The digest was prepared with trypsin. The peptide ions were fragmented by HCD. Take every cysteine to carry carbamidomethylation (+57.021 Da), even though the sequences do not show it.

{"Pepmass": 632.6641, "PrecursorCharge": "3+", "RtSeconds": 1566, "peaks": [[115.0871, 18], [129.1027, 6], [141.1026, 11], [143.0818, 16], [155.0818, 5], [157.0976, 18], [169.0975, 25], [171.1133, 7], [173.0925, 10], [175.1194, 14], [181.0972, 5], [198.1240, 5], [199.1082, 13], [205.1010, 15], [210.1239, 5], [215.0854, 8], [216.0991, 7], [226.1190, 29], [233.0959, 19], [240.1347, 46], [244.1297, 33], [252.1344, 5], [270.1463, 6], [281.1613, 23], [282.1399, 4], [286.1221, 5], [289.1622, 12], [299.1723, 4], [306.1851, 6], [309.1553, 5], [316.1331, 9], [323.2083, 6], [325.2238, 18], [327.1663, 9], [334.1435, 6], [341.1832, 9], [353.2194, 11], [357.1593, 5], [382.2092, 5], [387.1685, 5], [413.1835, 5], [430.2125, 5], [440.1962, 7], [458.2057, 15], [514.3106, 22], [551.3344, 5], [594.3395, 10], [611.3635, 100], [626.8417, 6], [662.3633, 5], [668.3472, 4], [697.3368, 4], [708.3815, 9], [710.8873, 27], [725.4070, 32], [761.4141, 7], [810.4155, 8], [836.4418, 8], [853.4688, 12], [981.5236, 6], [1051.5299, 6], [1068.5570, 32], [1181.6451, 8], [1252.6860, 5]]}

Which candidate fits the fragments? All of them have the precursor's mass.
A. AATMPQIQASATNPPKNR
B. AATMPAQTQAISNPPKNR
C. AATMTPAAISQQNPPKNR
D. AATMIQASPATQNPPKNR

Candidate C, AATMTPAAISQQNPPKNR. Matched b and y ions stand at 9 for A, 9 for B, 17 for C and 10 for D.

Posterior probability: 99%
What each peak is: a2 (115.0871), PA-CO internal (141.1026), b2 (143.0818), AT-H2O internal (155.0818), PA internal (169.0975), TP-CO internal (171.1133), AT internal (173.0925), y1 (175.1194), TP-H2O internal (181.0972), TP internal (199.1082), TM-CO internal (205.1010), TM-H2O internal (215.0854), SQ internal (216.0991), b3-H2O (226.1190), TM internal (233.0959), PAA internal (240.1347), b3 (244.1297), TPA-H2O internal (252.1344), TPA internal (270.1463), y2 (289.1622), y5^2+ (306.1851), NPP internal (309.1553), TMT-H2O internal (316.1331), PPK internal (323.2083), TMT internal (334.1435), TPAA internal (341.1832), PAAI internal (353.2194), b4-H2O (357.1593), b5-H2O (458.2057), y4 (514.3106), y5-NH3 (594.3395), y5 (611.3635), y11^2+ (626.8417), y12^2+ (662.3633), b8-H2O (697.3368), y6-NH3 (708.3815), y13^2+ (710.8873), y6 (725.4070), y14^2+ (761.4141), b9-H2O (810.4155), y7-NH3 (836.4418), y7 (853.4688), y8 (981.5236), y9-NH3 (1051.5299), y9 (1068.5570), y10 (1181.6451), y11 (1252.6860)